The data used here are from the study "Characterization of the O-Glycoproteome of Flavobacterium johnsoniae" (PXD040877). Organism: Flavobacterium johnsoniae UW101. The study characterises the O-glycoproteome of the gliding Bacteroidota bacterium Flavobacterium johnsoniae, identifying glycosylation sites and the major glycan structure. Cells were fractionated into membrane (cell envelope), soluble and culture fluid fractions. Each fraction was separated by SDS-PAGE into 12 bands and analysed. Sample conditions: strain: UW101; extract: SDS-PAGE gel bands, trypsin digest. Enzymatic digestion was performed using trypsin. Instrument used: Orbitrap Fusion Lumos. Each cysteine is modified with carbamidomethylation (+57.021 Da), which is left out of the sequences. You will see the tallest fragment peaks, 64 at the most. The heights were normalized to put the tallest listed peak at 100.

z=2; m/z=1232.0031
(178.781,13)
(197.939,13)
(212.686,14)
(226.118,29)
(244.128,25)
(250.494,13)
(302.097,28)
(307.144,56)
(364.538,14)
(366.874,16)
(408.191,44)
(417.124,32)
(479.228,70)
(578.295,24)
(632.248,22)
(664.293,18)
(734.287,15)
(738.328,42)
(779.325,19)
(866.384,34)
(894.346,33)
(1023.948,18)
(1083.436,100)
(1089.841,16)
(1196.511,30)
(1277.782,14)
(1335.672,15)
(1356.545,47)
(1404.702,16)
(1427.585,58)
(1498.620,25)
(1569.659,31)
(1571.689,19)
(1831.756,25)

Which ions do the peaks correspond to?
[(307.144, "y2+"), (408.191, "y3+"), (479.228, "y4+"), (578.295, "y5+"), (738.328, "y6+"), (866.384, "y8+"), (1083.436, "y10+"), (1196.511, "y11+"), (1356.545, "y12+"), (1427.585, "y13+"), (1498.620, "y14+"), (1569.659, "y15+"), (1831.756, "y17+"), (1023.948, "y19++"), (302.097, "b3+"), (417.124, "b4+"), (632.248, "b6+"), (779.325, "b7+"), (894.346, "b8+"), (244.128, "internal-DK")]

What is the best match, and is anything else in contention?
{"DDADKSFDAAACIGCGACVATCK": 0.99}

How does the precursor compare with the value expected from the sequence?
Calc. m/z 1232.0058, error -2.2 ppm.